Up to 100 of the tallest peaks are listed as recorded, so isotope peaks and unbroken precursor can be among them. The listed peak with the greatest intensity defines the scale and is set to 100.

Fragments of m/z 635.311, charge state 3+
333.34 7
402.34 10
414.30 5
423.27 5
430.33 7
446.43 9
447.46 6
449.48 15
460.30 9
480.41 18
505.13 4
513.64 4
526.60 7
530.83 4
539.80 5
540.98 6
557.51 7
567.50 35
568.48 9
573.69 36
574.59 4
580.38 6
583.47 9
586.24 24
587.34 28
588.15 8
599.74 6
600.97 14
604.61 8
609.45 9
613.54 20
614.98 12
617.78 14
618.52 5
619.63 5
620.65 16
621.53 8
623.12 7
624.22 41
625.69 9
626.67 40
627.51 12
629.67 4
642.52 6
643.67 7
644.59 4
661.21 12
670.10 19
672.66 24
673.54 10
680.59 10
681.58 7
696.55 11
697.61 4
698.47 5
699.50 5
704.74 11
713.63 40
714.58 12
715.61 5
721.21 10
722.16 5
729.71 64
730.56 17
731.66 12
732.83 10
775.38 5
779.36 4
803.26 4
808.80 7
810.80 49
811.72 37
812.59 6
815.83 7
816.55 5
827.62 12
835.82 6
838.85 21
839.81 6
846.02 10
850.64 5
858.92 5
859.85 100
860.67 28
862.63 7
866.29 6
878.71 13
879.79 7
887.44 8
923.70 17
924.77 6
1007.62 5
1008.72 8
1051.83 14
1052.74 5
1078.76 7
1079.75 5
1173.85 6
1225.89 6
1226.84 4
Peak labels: y4 446.43 | y5 583.47 | y6 698.47 | y8++ 449.48 | y10++ 587.34 | y12++ 672.66 | y14++ 810.80 | y15++ 859.85 | y15+++ 573.69 | b11++ 661.21 | y13++ or b12++ 729.71
Proposed peptide: WPYNGIFEAQDHASIR
Confidence in the match: 99%
Molecular formula: C87H122N24O25 | Monoisotopic mass: 1902.9013 Da | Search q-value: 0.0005 | Protein: Cytochrome c domain-containing protein (SELMODRAFT_131419, D8T433) | Position in protein: 67-82 | Precursor neutral mass: 1902.911 Da | Order not fixed by the main ion series: Y3-N4, G5-I6, F7-E8, A9-Q10, A13-R16

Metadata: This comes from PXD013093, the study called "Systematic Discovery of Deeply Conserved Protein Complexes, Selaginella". The sample derives from Selaginella moellendorffii. Conditions of this sample: run type: fraction series; material: green tissue; extract: native protein extract, size exclusion chromatography; fraction: SEC fraction 12. Enzyme: trypsin. MS used: Orbitrap Fusion Lumos. Fragments were measured at unit resolution, so match them within 0.5 m/z.